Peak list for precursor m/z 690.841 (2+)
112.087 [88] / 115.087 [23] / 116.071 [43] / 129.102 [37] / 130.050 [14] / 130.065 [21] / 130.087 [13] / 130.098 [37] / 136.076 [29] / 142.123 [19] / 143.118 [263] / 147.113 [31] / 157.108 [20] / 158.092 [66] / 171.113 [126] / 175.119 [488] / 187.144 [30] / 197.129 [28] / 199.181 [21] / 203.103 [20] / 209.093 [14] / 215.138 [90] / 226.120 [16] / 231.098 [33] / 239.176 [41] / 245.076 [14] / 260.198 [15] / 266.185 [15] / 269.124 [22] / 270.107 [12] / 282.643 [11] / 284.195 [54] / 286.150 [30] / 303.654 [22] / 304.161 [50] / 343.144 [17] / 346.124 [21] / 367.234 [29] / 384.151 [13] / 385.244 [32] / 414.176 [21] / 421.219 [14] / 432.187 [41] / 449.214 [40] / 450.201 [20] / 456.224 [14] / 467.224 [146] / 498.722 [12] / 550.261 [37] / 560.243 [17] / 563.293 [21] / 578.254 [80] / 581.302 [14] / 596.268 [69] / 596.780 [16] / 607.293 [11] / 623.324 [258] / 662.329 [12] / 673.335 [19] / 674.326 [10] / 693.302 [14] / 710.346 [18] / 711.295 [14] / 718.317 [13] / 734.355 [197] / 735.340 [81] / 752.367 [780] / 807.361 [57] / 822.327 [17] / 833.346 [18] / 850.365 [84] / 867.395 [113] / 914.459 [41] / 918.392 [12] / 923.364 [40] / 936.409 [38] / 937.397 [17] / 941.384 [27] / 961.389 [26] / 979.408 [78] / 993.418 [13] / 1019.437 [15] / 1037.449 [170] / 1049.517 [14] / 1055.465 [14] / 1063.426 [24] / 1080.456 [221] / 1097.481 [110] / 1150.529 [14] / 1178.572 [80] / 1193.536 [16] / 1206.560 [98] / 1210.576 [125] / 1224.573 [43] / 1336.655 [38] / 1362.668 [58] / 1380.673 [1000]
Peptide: GLITEDERYER (firm, 99%)
Mods: none
Theoretical neutral mass: 1379.6681 Da
Matched intensity: 78%
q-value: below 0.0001
Protein's organism: Priestia megaterium
Neutral mass: 1379.667 Da
Order taken from the database: none
Matched peaks:
* 1380.673 = parent+
* 752.367 = y_5+
* 175.119 = y_1+
* 143.118 = a_2+
* 623.324 = y_4+
* 1080.456 = y_8-NH3+
* 734.355 = y_5-H2O+
* 467.224 = y_3+
* 171.113 = b_2+
* 1210.576 = y_9+
* 867.395 = y_6+
* 1097.481 = y_8+
* 1206.560 = b_10+
* 215.138 = internal IT
* 112.087 = imm(R-NH3)
* 850.365 = y_6-NH3+
* 735.340 = y_5-NH3+
* 578.254 = internal ERYE
* 1178.572 = a_10+
* 979.408 = y_7-NH3+
* 158.092 = y_1-NH3+
* 284.195 = b_3+
* 304.161 = y_2+
* 914.459 = b_8+
* 449.214 = y_3-H2O+
* 231.098 = internal TE
* 385.244 = b_4+
* 187.144 = internal IT-CO
* 286.150 = y_2-H2O+
* 136.076 = imm(Y)
* 367.234 = b_4-H2O+
* 197.129 = internal IT-H2O
* 346.124 = internal TED
* 203.103 = internal TE-CO
* 157.108 = y_1-H2O+
* 450.201 = y_3-NH3+
* 1193.536 = y_9-NH3+
* 596.780 = y_9-H2O++
* 266.185 = b_3-H2O+
* 245.076 = internal ED
* 498.722 = y_7++
* 662.329 = y_10++

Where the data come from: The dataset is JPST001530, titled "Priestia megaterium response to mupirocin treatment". The specimen is from Priestia megaterium NBRC 15308 = ATCC 14581. The sample: strain: NBRC 15308 (ATCC 14581). Protease used: trypsin. The experiment used Q Exactive as its mass spectrometer.